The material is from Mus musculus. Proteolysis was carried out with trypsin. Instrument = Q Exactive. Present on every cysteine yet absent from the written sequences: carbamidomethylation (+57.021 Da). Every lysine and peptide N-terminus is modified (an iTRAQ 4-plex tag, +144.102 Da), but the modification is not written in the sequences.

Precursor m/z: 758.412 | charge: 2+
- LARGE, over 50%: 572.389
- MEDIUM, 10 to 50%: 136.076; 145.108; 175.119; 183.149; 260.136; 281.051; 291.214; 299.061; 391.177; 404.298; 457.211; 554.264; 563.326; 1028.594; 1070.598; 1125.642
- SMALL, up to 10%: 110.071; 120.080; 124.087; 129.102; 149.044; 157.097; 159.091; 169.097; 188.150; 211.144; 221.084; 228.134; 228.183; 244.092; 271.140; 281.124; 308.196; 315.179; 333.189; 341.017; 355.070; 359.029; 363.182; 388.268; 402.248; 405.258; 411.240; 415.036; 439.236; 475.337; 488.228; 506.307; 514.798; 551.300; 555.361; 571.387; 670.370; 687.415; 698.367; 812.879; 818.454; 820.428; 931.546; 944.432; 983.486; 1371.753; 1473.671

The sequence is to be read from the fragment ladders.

Precursor (2+) at m/z 758.412: neutral mass 1514.809 Da.

y ladder as read from the C-terminus, with water plus a proton (19.018) as the base:
y1 291.214: +272.196 = K(+144.10)
y2 404.298: +113.084 = L/I
y3 475.337: +71.039 = A
y4 572.389: +97.052 = P
y5 687.415: +115.026 = D
y6 818.454: +131.039 = M
y7 931.546: +113.092 = L/I
y8 1028.594: +97.048 = P
y9 1125.642: +97.048 = P
Step from the final y ion to the whole peptide (MH+): 390.17 = tentatively D + M, after taking off the terminal +144.10, order unknown

b series from the N-terminal end, starting value H+ (1.007):
b1 260.136: +259.129 = D with the terminal +144.10
b2 391.177: +131.041 = M
b3 488.228: +97.051 = P
b5 698.367: +210.139 = tentatively L/I + P, order unknown
b7 944.432: +246.065 = tentatively D + M, order unknown

The peptide DMPPLMDPALK is the match, with a theoretical mass of 1514.808 Da. The steps do not tell L from I, so the letters chosen there are not shown by the ladders.

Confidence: 0.99
Fragment annotation:
* 291.214 = y1 +K
* 404.298 = y2 +L
* 475.337 = y3 +A
* 572.389 = y4 +P
* 687.415 = y5 +D
* 818.454 = y6 +M
* 931.546 = y7 +L
* 1028.594 = y8 +P
* 514.798 = y8++
* 1125.642 = y9 +P
* 563.326 = y9++
* 260.136 = b1 +D
* 391.177 = b2 +M
* 488.228 = b3 +P
* 698.367 = b5 +PL
* 944.432 = b7 +MD
* 555.361 = y4-NH3
* 363.182 = a2
* 670.370 = a5
* 169.097 = int. PA
* 183.149 = int. PL-CO
* 211.144 = int. PL
* 308.196 = int. PPL
* 439.236 = int. MPPL
* 457.211 = int. PLMD
* 554.264 = int. PPLMD
* 145.108 = tag ion